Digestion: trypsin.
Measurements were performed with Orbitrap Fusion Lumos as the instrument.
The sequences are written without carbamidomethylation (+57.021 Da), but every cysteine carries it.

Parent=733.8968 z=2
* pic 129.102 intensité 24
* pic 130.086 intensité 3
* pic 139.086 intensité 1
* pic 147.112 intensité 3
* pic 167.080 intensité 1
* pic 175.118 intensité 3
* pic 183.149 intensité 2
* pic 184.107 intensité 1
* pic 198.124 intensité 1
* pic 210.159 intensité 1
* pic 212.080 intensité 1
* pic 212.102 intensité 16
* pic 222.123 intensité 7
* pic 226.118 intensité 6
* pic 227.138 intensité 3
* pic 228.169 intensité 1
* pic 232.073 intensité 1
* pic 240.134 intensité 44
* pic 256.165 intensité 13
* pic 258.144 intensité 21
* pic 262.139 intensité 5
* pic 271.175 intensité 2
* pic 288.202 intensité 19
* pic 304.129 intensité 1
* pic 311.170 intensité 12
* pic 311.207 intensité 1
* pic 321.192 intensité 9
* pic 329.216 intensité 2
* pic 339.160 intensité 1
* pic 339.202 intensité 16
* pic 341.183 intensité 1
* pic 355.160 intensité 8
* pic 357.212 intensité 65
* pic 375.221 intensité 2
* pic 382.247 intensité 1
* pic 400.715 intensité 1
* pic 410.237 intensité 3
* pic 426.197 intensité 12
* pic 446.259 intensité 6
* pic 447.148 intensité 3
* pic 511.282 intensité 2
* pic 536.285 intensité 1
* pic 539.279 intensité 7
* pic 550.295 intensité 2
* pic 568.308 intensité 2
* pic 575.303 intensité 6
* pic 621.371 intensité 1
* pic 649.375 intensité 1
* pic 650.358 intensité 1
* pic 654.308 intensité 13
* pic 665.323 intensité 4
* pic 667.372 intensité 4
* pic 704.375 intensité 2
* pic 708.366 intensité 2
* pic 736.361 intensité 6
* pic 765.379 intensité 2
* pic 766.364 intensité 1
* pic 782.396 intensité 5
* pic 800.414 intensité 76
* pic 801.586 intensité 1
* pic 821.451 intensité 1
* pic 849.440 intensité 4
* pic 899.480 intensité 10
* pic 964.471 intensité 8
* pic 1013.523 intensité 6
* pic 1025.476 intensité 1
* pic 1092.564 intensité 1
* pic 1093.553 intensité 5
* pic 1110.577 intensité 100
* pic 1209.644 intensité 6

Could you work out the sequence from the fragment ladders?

The precursor ion (m/z 733.8968, charge 2+) has a neutral mass of 1465.779 Da.

y ions in order from the C-terminus, measured from water plus a proton (19.018):
y1 147.112: +128.094 = K
y2 262.139: +115.027 = D
y3 375.221: +113.082 = L/I
y4 446.259: +71.038 = A
y5 575.303: +129.044 = E
y7 800.414: +225.111 = a gap that may be P + Q (this step gives no order)
y8 899.480: +99.066 = V
y9 1013.523: +114.043 = N
y10 1110.577: +97.054 = P
y11 1209.644: +99.067 = V
Delta (MH+ - last y): 257.14 = a gap that may be E + K, or R + T (this step gives no order)

From the N-terminus, the b series, with one proton (1.007) as its origin:
b2 258.144: +257.137 = a gap that may be E + K, or R + T (this step gives no order)
b3 357.212: +99.068 = V
b5 568.308: +211.096 = a gap that may be N + P (this step gives no order)
b6 667.372: +99.064 = V
b(n) 1092.564: +425.192 = a gap, not read here
Last b ion to whole peptide (MH+, less water): 356.21 = a gap, not read here

These singly charged ions give only part of the sequence: <gap 257.137>VPNV<gap 225.111>EALDK. L stands for leucine or isoleucine, which have the same mass.

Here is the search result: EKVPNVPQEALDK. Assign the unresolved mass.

EK weighs 257.138, for the gap of 257.137.
PQ weighs 225.111, for the gap of 225.111.
Its calculated mass is 1465.778 Da, and the precursor gives 1465.779.

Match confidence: high
What each peak is: 129.102 -> y1-18 | 130.086 -> y1-17 | 147.112 -> y1 | 184.107 -> internal-PN-28 | 198.124 -> internal-PQ-28 | 212.102 -> internal-PN | 226.118 -> internal-PQ | 228.169 -> internal-KV | 240.134 -> b2-18 | 258.144 -> b2 | 262.139 -> y2 | 311.170 -> internal-VPN | 329.216 -> a3 | 339.202 -> b3-18 | 355.160 -> internal-PQE | 357.212 -> b3 | 375.221 -> y3 | 410.237 -> internal-VPNV | 426.197 -> internal-PQEA | 446.259 -> y4 | 536.285 -> internal-PNVPQ | 539.279 -> internal-PQEAL | 550.295 -> b5-18 | 568.308 -> b5 | 575.303 -> y5 | 654.308 -> internal-PQEALD | 665.323 -> internal-PNVPQE | 667.372 -> b6 | 782.396 -> y7-18 | 800.414 -> y7 | 899.480 -> y8 | 1013.523 -> y9 | 1092.564 -> b10 | 1093.553 -> y10-17 | 1110.577 -> y10 | 1209.644 -> y11